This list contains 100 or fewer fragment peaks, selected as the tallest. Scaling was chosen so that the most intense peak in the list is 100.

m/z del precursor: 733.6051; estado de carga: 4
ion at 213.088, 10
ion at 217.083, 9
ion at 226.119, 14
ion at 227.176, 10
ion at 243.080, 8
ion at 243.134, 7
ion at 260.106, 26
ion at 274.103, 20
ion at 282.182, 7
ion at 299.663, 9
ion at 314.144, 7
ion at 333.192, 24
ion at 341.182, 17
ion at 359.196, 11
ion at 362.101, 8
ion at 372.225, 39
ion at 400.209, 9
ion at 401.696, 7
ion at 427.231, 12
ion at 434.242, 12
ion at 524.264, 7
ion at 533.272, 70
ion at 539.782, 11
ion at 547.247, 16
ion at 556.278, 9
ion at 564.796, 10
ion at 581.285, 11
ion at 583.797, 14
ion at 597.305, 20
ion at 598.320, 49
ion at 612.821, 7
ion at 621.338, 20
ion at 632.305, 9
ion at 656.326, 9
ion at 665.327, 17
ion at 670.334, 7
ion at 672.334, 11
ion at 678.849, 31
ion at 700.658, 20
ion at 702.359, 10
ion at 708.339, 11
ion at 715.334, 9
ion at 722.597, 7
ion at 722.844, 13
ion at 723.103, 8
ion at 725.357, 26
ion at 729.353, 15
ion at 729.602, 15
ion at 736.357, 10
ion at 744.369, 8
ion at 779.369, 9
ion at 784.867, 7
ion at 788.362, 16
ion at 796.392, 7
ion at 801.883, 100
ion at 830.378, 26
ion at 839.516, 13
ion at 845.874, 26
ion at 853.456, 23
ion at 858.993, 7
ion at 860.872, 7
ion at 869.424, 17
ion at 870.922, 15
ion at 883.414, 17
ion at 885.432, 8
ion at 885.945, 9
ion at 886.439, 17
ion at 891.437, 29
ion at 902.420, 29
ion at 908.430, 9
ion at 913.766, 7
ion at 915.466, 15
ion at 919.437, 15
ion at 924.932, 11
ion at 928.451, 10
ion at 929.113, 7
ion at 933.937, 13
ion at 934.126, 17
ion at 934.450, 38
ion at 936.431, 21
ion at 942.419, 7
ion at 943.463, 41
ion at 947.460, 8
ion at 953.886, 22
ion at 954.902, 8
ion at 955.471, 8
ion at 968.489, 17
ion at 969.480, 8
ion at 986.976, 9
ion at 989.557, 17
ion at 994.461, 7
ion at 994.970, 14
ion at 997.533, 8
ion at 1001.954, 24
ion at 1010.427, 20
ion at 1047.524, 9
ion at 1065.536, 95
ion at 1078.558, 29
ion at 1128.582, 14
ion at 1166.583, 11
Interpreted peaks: int. PD at 213.09, b2-NH3 at 243.08, b2 at 260.11, b5-NH3^2 at 314.14, y2 at 333.19, int. PDK at 341.18, int. DMD at 362.10, y6^2 at 427.23, y3 at 434.24, y8-H2O^2 at 524.26, y8^2 at 533.27, b4 at 547.25, b8-NH3^2 at 556.28, b8^2 at 564.80, y9^2 at 583.80, y4 at 597.31, b9-NH3^2 at 612.82, b9^2 at 621.34, int. PDKQY at 632.31, y10-H2O^2 at 656.33, y10^2 at 665.33, b10-NH3^2 at 670.33, b10^2 at 678.85, y5-NH3 at 708.34, y11^2 at 722.84, y5 at 725.36, prec-NH3^4 at 729.35, prec-NH3^4+i at 729.60, b17^3 at 736.36, b11^2 at 744.37, y12^2 at 788.36, b12^2 at 801.88, b6 at 830.38, y13^2 at 845.87, y6 at 853.46, b13^2 at 883.41, y20^3 at 891.44, y14^2 at 902.42, a7 at 915.47, b14-H2O^2 at 924.93, b14^2 at 933.94, y21^3 at 934.13, b7 at 943.46, y7 at 968.49, y15^2 at 994.97, y8-H2O at 1047.52, y8 at 1065.54, b8 at 1128.58, y9 at 1166.58
Proposed sequence: MQMRPWLK[+57.0215]IDMDYTPDKQYTWK
Confidence: very likely
Mods: carbamidomethylation on K8; Molecular formula: C133H199N33O36S3; Calculated mass: 2930.3918 Da; Bonds covered: 18 of 21; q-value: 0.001; From protein: Vitellogenin (NEMVEDRAFT_v1g205229, A7S177); Location: 987-1008; Protein's organism: Nematostella vectensis; Observed mass: 2930.391 Da

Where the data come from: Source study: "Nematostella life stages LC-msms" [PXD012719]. Species sampled: Nematostella vectensis. Digested with trypsin. Fragment spectra were generated by HCD and measured on Q Exactive.